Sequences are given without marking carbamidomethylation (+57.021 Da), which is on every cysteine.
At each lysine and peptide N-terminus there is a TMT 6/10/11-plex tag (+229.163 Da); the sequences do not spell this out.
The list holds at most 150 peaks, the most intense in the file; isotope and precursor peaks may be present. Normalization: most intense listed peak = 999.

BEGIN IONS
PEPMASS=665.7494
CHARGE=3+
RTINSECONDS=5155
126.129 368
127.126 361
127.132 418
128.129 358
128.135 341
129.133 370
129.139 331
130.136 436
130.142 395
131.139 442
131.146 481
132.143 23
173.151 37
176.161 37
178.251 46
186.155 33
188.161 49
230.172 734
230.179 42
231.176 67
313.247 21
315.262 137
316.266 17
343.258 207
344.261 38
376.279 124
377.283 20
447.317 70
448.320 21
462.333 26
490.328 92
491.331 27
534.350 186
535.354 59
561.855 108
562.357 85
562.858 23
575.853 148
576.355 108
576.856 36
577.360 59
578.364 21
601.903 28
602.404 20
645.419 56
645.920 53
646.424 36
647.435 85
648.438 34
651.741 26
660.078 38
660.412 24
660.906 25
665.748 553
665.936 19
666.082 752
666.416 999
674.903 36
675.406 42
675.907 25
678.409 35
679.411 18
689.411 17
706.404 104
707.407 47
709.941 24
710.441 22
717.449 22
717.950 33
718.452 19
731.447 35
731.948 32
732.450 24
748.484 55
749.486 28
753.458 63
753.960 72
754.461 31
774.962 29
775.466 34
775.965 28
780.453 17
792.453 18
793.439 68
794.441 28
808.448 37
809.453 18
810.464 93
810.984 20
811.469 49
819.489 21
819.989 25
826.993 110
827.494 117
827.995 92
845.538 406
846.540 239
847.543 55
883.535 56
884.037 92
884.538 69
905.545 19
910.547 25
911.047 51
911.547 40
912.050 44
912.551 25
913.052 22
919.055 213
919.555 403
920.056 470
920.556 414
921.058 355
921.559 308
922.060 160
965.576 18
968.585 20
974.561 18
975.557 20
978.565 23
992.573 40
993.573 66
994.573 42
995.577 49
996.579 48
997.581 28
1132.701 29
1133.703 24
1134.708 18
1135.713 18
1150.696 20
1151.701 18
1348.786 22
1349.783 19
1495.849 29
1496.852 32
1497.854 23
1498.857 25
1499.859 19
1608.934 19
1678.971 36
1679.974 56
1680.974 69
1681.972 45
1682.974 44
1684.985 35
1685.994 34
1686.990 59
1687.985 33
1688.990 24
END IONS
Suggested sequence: LFSESKPTLSAK
ID confidence: 99%
Lower-ranked matches: none close
Mods: only the fixed ones
Chemical formula: C83[13C]12H158N17[15N]3O25
Calculated monoisotopic mass: 1994.2021 Da
Precursor error: +12.2 ppm
Explained intensity: 69%
Bond coverage: 11 of 11
From protein: Formamidopyrimidine-DNA glycosylase (Dhaf_0761, B8FW39)
Protein positions: 149-160
Order not fixed by the main ion series: none
Fragment ions:
mz,ion
666.416,p(3+) iso2
666.082,p(3+) iso1
230.172,cleaved tag
665.748,p(3+)
131.146,reporter
131.139,reporter
130.136,reporter
127.132,reporter
845.538,y_6
130.142,reporter
129.133,reporter
126.129,reporter
127.126,reporter
128.129,reporter
128.135,reporter
129.139,reporter
846.540,y_6 iso1
343.258,b_1
534.350,y_3
575.853,b_6(2+)
315.262,a_1
376.279,y_1
827.494,y_11(2+) iso1
826.993,y_11(2+)
576.355,b_6(2+) iso1
706.404,b_4
827.995,y_11(2+) iso2
490.328,b_2
647.435,y_4
753.960,y_10(2+) iso1
447.317,y_2
793.439,b_5
231.176,cleaved tag iso1
753.458,y_10(2+)
535.354,y_3 iso1
645.419,y_8(2+)
748.484,y_5
847.543,y_6 iso2
645.920,y_8(2+) iso1
707.407,b_4 iso1
675.406,b_8(2+) iso1
344.261,b_1 iso1
660.078,p-NH3(3+)
646.424,y_8(2+) iso2
674.903,b_8(2+)
576.856,b_6(2+) iso2
731.447,b_9(2+)
678.409,a_4
648.438,y_4 iso1
775.466,b_10(2+) iso1
731.948,b_9(2+) iso1
754.461,y_10(2+) iso2
774.962,b_10(2+)
775.965,b_10(2+) iso2
794.441,b_5 iso1
749.486,y_5 iso1
601.903,y_7(2+)
491.331,b_2 iso1
462.333,a_2
675.907,b_8(2+) iso2
732.450,b_9(2+) iso2
709.941,y_9(2+)
660.412,p-NH3(3+) iso1
132.143,reporter iso1
710.441,y_9(2+) iso1
448.320,y_2 iso1
377.283,y_1 iso1
1150.696,b_6
602.404,y_7(2+) iso1
1151.701,b_6 iso1
679.411,a_4 iso1
316.266,a_1 iso1

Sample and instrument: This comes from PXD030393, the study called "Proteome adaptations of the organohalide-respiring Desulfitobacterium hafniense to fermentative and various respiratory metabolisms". Sample: Desulfitobacterium hafniense DCB-2. Sample conditions: strain: DCB-2; material: cells; extract: OFF-Gel peptide fraction; fraction: 11. Cleavage enzyme: trypsin. Measured on Orbitrap Fusion Lumos (HCD).